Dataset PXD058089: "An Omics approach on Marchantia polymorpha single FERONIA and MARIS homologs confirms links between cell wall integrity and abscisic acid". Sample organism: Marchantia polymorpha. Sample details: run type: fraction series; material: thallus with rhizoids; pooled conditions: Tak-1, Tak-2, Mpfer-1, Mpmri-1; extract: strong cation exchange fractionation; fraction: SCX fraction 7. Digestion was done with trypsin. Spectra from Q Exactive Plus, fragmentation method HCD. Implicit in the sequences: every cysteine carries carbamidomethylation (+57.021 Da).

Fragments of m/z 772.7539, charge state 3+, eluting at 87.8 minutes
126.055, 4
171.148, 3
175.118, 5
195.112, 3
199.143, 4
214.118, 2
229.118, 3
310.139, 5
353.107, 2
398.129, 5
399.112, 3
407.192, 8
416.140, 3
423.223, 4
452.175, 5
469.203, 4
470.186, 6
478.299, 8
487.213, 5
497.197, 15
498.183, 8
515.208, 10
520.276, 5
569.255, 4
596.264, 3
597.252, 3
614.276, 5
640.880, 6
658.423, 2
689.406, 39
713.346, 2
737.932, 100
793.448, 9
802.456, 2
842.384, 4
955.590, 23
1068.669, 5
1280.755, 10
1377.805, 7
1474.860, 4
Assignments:
internal VV-CO: 171.148
y1+: 175.118
internal PP: 195.112
internal VV: 199.143
internal NV: 214.118
internal VE: 229.118
internal PPD: 310.139
b4-H2O+: 398.129
b4-NH3+: 399.112
internal PPPD: 407.192
b4+: 416.140
internal VEPP: 423.223
y8++: 478.299
a5+: 487.213
b5-H2O+: 497.197
b5-NH3+: 498.183
b5+: 515.208
internal PPPDI: 520.276
b6-H2O+: 596.264
b6-NH3+: 597.252
b6+: 614.276
y11++: 640.880
y5+: 658.423
y12++: 689.406
b7+: 713.346
y13++: 737.932
y14-H2O++: 793.448
y14++: 802.456
b8+: 842.384
y8+: 955.590
y9+: 1068.669
y11+: 1280.755
y12+: 1377.805
y13+: 1474.860
Peptide matches:
1. EGDNVVVEPPPDIPSLLELKR [very high]
Modified residues: none; Chemical formula: C103H170N26O34; Calculated monoisotopic mass: 2315.2373 Da; Matched intensity: 93%; Bond coverage: 11 of 20; Precursor neutral mass: 2315.240 Da; Residues the ladder does not order: E1-N4, P11-D12, P14-L16, L17-K20